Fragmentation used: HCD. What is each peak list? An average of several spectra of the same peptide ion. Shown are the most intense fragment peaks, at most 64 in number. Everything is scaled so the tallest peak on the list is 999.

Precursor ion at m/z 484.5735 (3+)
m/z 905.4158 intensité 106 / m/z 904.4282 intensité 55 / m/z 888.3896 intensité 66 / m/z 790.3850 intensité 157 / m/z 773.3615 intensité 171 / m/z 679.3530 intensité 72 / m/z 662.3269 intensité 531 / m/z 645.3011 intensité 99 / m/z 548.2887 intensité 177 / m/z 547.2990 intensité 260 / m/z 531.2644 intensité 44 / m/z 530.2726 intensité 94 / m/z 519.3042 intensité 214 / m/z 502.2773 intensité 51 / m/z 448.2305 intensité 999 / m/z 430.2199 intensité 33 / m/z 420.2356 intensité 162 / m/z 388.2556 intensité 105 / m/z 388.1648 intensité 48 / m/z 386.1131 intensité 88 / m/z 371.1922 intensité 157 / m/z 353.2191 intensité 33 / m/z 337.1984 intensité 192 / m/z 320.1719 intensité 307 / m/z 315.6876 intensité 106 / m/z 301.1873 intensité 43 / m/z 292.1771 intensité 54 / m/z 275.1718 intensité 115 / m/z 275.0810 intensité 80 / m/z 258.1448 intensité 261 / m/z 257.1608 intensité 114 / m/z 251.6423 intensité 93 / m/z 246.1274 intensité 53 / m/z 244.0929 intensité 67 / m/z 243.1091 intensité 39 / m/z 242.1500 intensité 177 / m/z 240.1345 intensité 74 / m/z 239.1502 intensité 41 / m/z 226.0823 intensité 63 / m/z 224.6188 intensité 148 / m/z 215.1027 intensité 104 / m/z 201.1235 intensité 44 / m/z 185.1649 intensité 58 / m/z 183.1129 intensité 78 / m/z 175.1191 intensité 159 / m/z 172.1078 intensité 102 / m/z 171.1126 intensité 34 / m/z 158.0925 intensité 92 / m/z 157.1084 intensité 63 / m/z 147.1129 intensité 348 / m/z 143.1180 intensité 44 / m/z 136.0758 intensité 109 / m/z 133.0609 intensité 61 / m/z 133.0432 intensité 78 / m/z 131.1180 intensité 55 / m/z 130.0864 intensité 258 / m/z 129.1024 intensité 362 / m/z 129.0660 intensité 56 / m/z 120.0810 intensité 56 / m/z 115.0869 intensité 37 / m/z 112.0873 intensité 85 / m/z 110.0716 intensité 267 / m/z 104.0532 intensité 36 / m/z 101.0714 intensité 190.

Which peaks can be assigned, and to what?
- imm Q, 101.0714
- imm R-17, 112.0873
- y1-18, 129.1024
- y1-17, 130.0864
- imm C(cam), 133.0432
- imm Y, 136.0758
- y1, 147.1129
- internal-VD, 215.1027
- b3(2+), 224.6188
- internal-LQ, 242.1500
- internal-QN, 243.1091
- internal-DQ, 244.0929
- y2-18, 257.1608
- y2-17, 258.1448
- internal-NC[+57.0215], 275.0810
- y2, 275.1718
- a2, 292.1771
- b2, 320.1719
- internal-NC[+57.0215]L, 388.1648
- y3, 388.2556
- a3, 420.2356
- b3-18, 430.2199
- b3, 448.2305
- a4, 519.3042
- b4-17, 530.2726
- y4-17, 531.2644
- b4, 547.2990
- y4, 548.2887
- b5-17, 645.3011
- b5, 662.3269
- b6-17, 773.3615
- b6, 790.3850
- y7-17, 888.3896
- b7, 904.4282
- y7, 905.4158

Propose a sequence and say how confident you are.
RYQVDQNC[+57.0215]LQK
Estimated confidence: 99%

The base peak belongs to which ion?
At m/z 448.2305: b3, corresponding to the first 3 residues (RYQ), charge 1+.

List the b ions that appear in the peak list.
b2, b3, b4, b5, b6 and b7.

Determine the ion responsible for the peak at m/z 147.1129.
mz=147.1129; ion=y1; description=the last residue (K), charge 1+